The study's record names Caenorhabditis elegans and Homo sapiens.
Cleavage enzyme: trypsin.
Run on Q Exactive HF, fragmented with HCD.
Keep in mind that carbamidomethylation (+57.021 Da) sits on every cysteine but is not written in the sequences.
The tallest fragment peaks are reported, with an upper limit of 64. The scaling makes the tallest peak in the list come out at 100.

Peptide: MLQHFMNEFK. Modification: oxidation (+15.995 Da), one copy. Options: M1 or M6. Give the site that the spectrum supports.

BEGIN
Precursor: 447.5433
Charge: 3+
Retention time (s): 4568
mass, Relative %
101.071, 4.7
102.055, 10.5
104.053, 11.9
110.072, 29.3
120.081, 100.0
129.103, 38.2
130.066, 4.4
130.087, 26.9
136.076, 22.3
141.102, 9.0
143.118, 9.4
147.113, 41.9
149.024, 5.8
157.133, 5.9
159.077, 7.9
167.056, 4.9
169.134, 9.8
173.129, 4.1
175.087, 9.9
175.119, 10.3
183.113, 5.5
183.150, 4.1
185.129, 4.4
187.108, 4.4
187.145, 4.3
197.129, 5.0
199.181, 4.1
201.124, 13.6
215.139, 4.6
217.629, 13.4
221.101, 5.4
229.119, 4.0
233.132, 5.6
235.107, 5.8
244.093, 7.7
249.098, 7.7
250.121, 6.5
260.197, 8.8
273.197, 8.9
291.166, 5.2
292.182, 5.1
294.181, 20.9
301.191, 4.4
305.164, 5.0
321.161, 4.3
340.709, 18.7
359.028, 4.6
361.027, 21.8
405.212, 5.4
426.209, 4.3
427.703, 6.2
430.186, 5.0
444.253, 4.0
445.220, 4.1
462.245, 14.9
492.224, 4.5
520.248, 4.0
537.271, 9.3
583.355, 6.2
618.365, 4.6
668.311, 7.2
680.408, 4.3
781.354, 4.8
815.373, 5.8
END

Fits M1, not M6: y5 at 668.311 and y6 at 815.373. The site of modification is M1; the peptide is M[Oxidation]LQHFMNEFK.

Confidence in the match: 0.95
Fragment matches:
- imm(Q), 101.07
- imm(E), 102.06
- imm(M), 104.05
- imm(H), 110.07
- imm(F), 120.08
- y1-H2O, 129.10
- y1-NH3, 130.09
- y1, 147.11
- b2-CH4SO, 197.13
- a2, 233.13
- y2, 294.18
- y3-H2O, 405.21
- precursor-CH4SO^3+, 426.21
- b4-CH4SO, 462.25
- y4-NH3, 520.25
- y4, 537.27
- y5, 668.31
- y6, 815.37